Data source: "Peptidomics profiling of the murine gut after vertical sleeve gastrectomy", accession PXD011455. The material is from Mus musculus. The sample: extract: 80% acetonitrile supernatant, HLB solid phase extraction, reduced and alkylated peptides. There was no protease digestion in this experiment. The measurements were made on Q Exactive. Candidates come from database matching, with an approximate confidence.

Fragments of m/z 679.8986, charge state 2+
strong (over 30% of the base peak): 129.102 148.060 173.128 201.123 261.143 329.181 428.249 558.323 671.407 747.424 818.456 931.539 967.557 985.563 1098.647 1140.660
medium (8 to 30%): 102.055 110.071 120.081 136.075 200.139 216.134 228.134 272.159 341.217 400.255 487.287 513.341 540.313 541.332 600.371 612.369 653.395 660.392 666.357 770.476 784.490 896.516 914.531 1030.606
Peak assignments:
y1 +E 148.060
y2 +L 261.143
y6 660.392
y7 +S 747.424
y8 +A 818.456
y9 +L 931.539
y10 +V 1030.606
b2 +SI 201.123
b3 +Q 329.181
b4 +V 428.249
b5 +L 541.332
b6 +A 612.369
b9 +SKS 914.531
b10 +A 985.563
b11 +I 1098.647
y11-H2O 1140.660
b9-H2O 896.516
b10-H2O 967.557
a2 173.128
a4 400.255
a5 513.341
int. QV-CO 200.139
int. SK 216.134
int. QV 228.134
int. LAS 272.159
int. IQV 341.217
imm. E 102.055
Match: SIQVLASKSAILE
Probability: 0.99
Chemical formula: C60H107N15O20
Calculated mass: 1357.7817 Da
Precursor mass error: +0.7 ppm
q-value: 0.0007
Source protein: Ribosome-binding protein 1 (Rrbp1, Q99PL5)
Organism: Mus musculus
Order not fixed by the main ion series: S1-I2, K8-S9